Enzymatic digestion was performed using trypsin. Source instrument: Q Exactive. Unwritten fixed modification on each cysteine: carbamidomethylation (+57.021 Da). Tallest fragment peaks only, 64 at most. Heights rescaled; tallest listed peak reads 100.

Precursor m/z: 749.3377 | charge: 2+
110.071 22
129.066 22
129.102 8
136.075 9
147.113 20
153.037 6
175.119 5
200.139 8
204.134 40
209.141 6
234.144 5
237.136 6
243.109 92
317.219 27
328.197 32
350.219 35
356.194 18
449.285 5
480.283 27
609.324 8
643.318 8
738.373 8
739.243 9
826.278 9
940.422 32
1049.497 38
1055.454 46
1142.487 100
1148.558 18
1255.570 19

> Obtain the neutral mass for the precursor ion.
The neutral mass is 1496.661 Da, from (m/z − 1.00728) × 2.

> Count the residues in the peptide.
14 amino acid residues.

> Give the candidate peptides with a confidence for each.
AGNLSDSDEEYLGK
Assignment confidence: near certain

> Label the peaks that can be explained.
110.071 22 n/a
129.066 22 b2
129.102 8 y1-H2O
136.075 9 Imm-Y
147.113 20 y1
153.037 6 n/a
175.119 5 n/a
200.139 8 n/a
204.134 40 y2
209.141 6 n/a
234.144 5 n/a
237.136 6 n/a
243.109 92 b3
317.219 27 y3
328.197 32 a4
350.219 35 n/a
356.194 18 b4
449.285 5 n/a
480.283 27 y4
609.324 8 y5
643.318 8 n/a
738.373 8 y6
739.243 9 n/a
826.278 9 n/a
940.422 32 y8
1049.497 38 n/a
1055.454 46 y9
1142.487 100 y10
1148.558 18 n/a
1255.570 19 y11

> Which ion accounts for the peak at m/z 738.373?
m/z 738.373 corresponds to y6, i.e. the last 6 residues (EEYLGK), charge 1+.

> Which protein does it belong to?
Steroid nuclear receptor, ligand-binding (LOC101255644, A0A3Q7FBW7), residues 455 to 468.

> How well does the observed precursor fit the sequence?
The m/z should be 749.3388 in theory, so the error is -1.5 ppm.

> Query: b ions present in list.
b2, b3 and b4.